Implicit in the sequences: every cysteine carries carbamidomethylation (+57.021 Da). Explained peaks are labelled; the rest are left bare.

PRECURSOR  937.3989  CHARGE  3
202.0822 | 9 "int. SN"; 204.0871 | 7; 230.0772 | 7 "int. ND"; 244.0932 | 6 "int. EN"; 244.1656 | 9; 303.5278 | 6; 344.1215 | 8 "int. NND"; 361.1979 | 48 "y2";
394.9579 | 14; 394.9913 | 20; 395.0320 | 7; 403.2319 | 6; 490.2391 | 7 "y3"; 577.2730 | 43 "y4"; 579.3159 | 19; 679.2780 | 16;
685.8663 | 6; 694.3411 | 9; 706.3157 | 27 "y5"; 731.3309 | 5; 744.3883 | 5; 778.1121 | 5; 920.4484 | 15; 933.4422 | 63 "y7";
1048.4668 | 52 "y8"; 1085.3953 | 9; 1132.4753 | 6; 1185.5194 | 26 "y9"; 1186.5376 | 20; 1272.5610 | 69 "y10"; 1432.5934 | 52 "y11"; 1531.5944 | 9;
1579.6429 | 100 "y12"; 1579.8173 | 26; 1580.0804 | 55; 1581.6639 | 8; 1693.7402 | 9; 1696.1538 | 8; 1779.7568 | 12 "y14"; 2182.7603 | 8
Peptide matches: {"VSNNDENEESIFCSHDNIESEWR": "90%"}
Modifications: only the fixed ones | Chemical formula: C115H168N34O47S | Matched intensity: 63% | Backbone bonds with an ion: 11 of 22 | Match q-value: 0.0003 | Protein match: Cadherin domain-containing protein (A0A5K4EDH1) | Location: 407-429 | Measured neutral mass: 2809.175 Da | Residues whose order the peaks leave open: V1-E9, S10-I11, N17-I18, W22-R23

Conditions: Source organism: Schistosoma mansoni. Sample conditions: material: esophageal fragment; time: adult, 45 days after mouse infection. Proteins were cut into peptides with trypsin.